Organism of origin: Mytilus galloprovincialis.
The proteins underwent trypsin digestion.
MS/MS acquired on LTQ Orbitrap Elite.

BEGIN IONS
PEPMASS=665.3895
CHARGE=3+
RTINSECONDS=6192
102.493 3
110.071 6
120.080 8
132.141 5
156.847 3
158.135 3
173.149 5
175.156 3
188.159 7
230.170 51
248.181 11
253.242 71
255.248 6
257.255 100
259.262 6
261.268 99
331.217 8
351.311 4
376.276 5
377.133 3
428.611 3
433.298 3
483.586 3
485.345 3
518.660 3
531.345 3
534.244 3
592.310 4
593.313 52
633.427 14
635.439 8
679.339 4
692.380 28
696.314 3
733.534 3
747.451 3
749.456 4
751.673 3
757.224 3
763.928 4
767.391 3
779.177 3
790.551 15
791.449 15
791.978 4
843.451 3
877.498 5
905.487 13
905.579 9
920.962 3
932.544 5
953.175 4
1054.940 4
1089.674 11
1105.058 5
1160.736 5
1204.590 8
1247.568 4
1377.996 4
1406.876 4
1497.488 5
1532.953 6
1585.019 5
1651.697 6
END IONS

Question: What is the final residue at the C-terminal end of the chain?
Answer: K (lysine).

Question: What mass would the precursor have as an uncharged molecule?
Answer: (m/z − 1.00728) × 3 = 1993.147 Da.

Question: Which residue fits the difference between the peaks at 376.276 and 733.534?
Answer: Measured gap 357.258 versus residue mass 357.258: a match to lysine (K) with a TMT 6/10/11-plex tag.

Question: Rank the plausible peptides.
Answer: [+229.1629]-TFDVVNPSN[+0.9840]GK[+229.1629]K[+229.1629] (confidence 0.99)

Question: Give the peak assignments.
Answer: {"593.313": "b3", "230.170": "cleaved tag", "692.380": "b4", "791.449": "b5", "790.551": "y3", "905.487": "b6", "1089.674": "y6", "905.579": "y4", "120.080": "immonium F", "331.217": "b1", "1204.590": "b9", "376.276": "y1", "877.498": "a6", "733.534": "y2"}

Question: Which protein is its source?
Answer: Succinate-semialdehyde dehydrogenase (MGAL_10B030456, A0A8B6FPV6), residues 59 to 70.

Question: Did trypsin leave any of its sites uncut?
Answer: 1 missed: after K11.

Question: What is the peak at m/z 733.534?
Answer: The peak at m/z 733.534 is y2: the last 2 residues (KK), charge 1+.

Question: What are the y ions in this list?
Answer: y1, y2, y3, y4 and y6.